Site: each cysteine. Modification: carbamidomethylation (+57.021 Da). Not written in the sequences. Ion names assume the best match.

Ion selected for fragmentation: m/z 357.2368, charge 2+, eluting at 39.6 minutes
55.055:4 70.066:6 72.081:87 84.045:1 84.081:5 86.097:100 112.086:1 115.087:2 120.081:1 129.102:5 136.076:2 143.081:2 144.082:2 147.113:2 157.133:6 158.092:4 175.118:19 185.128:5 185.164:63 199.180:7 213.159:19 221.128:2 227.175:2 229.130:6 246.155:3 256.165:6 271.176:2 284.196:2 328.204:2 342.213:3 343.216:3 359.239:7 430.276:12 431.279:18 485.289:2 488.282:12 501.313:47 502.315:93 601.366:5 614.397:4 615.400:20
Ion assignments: 72.081 (imm(V)), 86.097 (imm(L/I)), 112.086 (imm(R-NH3)), 115.087 (int. AA-CO), 143.081 (int. AA), 157.133 (int. LA-CO), 158.092 (y1-NH3), 175.118 (y1), 185.128 (int. LA), 185.164 (a2), 213.159 (b2), 229.130 (y2-NH3), 246.155 (y2), 256.165 (int. LAA), 284.196 (b3), 342.213 (y3-NH3), 359.239 (y3), 430.276 (y4), 501.313 (y5), 614.397 (y6)
Candidates, best first:
1. VLAAIAR: tentative, 60%
2. VLAALAR: doubtful, 35%
Leucine and isoleucine cannot be told apart here.
Observed mass: 712.459 Da

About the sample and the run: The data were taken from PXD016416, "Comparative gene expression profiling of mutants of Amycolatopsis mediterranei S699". Material from Amycolatopsis mediterranei S699 was analysed. Cells lysed in SDS/DTT buffer with heat-freeze cycles and bead beating, acetone/TCA precipitation, trypsin digestion (in-solution or in-gel), nanoLC C18 reversed-phase with data-dependent MS/MS on an Orbitrap. The sample: material: cells. Digestion enzyme: trypsin. Mass spectrometer used: Q Exactive.